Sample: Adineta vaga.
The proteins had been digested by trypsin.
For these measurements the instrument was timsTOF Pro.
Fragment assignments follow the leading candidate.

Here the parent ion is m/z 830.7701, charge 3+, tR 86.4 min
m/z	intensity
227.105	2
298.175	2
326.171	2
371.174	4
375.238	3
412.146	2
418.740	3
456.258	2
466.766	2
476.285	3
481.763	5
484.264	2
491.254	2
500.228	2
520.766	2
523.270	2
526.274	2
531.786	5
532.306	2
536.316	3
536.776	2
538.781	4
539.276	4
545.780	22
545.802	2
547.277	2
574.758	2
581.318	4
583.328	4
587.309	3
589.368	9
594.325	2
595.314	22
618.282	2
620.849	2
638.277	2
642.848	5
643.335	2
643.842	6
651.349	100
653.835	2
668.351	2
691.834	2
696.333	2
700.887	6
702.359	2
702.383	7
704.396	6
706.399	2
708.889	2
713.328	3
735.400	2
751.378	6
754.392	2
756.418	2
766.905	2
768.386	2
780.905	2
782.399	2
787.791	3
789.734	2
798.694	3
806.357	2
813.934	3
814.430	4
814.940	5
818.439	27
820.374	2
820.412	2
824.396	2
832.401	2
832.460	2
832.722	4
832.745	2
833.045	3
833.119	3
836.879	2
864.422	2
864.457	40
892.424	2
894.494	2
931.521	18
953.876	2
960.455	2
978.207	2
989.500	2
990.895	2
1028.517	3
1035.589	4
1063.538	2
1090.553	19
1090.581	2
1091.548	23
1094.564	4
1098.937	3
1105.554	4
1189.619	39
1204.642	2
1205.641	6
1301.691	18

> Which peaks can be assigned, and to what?
375.238 → y3
476.285 → y4
589.368 → y5
704.396 → y6
818.439 → y7
931.521 → y8
1091.548 → y9
1204.642 → y10
1301.691 → y11
651.349 → y11++
700.887 → y12++
813.934 → y14++
751.378 → b7
864.457 → b8
1090.553 → b10
545.780 → b10++
1189.619 → b11
595.314 → b11++
643.842 → b12++
536.776 → b10-H2O++
227.105 → int. PE
326.171 → int. DLP
371.174 → int. PLC(+57.02)
713.328 → int. PLC(+57.02)LND
814.430 → y14++ isotope

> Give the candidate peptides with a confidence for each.
LSLAHNDLPEVPLC(+57.02)LNDLTSLR
ID confidence: confident

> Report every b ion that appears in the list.
b7, b8, b10, b11 and b12.

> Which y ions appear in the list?
y3, y4, y5, y6, y7, y8, y9, y10, y11, y12 and y14.